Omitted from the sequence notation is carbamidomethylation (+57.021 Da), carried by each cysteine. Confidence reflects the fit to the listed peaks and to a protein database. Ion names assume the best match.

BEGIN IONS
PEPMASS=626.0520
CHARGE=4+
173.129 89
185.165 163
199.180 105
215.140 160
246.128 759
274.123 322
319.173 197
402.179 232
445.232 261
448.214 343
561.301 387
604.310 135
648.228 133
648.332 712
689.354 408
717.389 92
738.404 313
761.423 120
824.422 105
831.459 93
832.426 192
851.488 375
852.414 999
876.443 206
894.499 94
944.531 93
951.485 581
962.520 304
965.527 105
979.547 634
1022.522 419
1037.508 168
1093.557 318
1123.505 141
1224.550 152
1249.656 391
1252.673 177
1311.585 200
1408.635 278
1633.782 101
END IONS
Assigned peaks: {"y3": 319.17, "y4": 448.21, "y5": 561.30, "y6": 648.33, "y7": 761.42, "y8": 876.44, "y10": 1123.51, "y11": 1224.55, "y12": 1311.59, "y13": 1408.64, "b4": 445.23, "b6": 689.35, "b7": 852.41, "b8": 951.49, "b9": 1022.52, "b10": 1093.56, "a7": 824.42, "PSTSCD internal": 648.23}
Potential peptides:
#1 HHGIPFYVAAPSTSCDLSLESGR 0.99
Chemical formula: C109H165N31O35S
Calculated monoisotopic mass: 2500.1805 Da
Precursor error: -0.6 ppm
Explained intensity: 54%
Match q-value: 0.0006
From protein: Methylthioribose-1-phosphate isomerase (mri1, A9JRE2)
Protein's organism: Danio rerio
Residues whose order the peaks leave open: H1-I4, P5-F6, S14-C15, S21-R23

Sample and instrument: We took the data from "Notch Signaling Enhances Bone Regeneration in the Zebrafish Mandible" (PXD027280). The sample comes from Danio rerio. The sample: material: regenerating mandible tissue. Protein digestion was performed with trypsin. For these measurements the instrument was Q Exactive HF. Multiply charged fragments may be listed at their singly charged m/z, since the data were charge-deconvoluted.